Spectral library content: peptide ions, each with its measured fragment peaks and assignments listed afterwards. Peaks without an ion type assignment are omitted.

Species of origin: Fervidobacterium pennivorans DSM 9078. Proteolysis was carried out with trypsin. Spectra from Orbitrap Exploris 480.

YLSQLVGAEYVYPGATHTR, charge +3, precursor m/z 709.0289
mz[129.066]=4 [internal GA]
mz[136.076]=100 [immonium Y]
mz[175.119]=11 [y1]
mz[201.123]=3 [internal LS]
mz[216.098]=14 [internal SQ]
mz[226.118]=9 [internal PGA]
mz[228.134]=4 [internal VGA]
mz[242.150]=4 [internal QL]
mz[249.160]=28 [a2]
mz[258.111]=5 [internal GAE]
mz[277.154]=12 [b2]
mz[293.114]=4 [internal EY]
mz[329.182]=11 [internal LSQ]
mz[360.190]=3 [internal VYP]
mz[370.196]=25 [y7^2+]
mz[421.169]=4 [internal GAEY]
mz[451.727]=5 [y8^2+]
mz[492.245]=5 [b4]
mz[514.275]=3 [y4]
mz[605.331]=4 [b5]
mz[642.331]=14 [y6]
mz[704.399]=4 [b6]
mz[722.357]=4 [y7-17]
mz[739.384]=81 [y7]
mz[902.448]=36 [y8]
mz[943.483]=5 [b9-18]
mz[961.495]=9 [b9]
mz[1001.513]=12 [y9]
mz[1124.558]=4 [b10]
mz[1164.579]=8 [y10]
mz[1293.620]=4 [y11]
mz[1421.678]=8 [y13]
Match confidence: secure, 99%

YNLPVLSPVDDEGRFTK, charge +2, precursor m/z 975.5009
mz[120.081]=6 [immonium F]
mz[129.102]=16 [y1-18]
mz[136.076]=32 [immonium Y]
mz[147.112]=5 [y1]
mz[169.133]=28 [internal PV-28]
mz[183.149]=5 [internal LP-28]
mz[197.128]=34 [internal PV]
mz[211.143]=8 [internal LP]
mz[250.118]=9 [a2]
mz[261.086]=11 [b2-17]
mz[278.113]=100 [b2]
mz[310.212]=23 [internal LPV]
mz[374.171]=8 [b3-17]
mz[391.192]=17 [b3]
mz[397.245]=13 [internal PVLS]
mz[559.321]=6 [a5]
mz[582.290]=9 [y10^2+]
mz[587.314]=12 [b5]
mz[608.348]=8 [y5]
mz[682.349]=9 [y12^2+]
mz[737.393]=19 [y6]
mz[771.399]=7 [y14-18^2+]
mz[780.405]=41 [y14^2+]
mz[787.427]=6 [b7]
mz[836.947]=11 [y15^2+]
mz[852.421]=14 [y7]
mz[967.456]=10 [y8]
mz[1146.552]=6 [y10-17]
mz[1163.566]=82 [y10]
mz[1250.600]=70 [y11]
mz[1363.685]=38 [y12]
mz[1462.761]=11 [y13]
mz[1542.789]=5 [y14-17]
mz[1559.801]=65 [y14]
Match confidence: secure, 98%

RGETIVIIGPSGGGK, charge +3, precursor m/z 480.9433
mz[129.102]=100 [y1-18]
mz[130.086]=4 [y1-17]
mz[147.113]=8 [y1]
mz[186.124]=6 [y2-18]
mz[187.108]=3 [y2-17]
mz[251.634]=4 [y6^2+]
mz[261.156]=5 [y3]
mz[318.177]=8 [y4]
mz[405.208]=6 [y5]
mz[444.219]=8 [b4]
mz[502.261]=19 [y6]
mz[529.310]=9 [a5]
mz[541.269]=4 [y7-18]
mz[557.304]=26 [b5]
mz[559.283]=44 [y7]
mz[628.377]=12 [a6]
mz[656.372]=45 [b6]
mz[672.367]=20 [y8]
mz[741.461]=13 [a7]
mz[769.457]=27 [b7]
mz[785.448]=6 [y9]
Match confidence: secure, 99%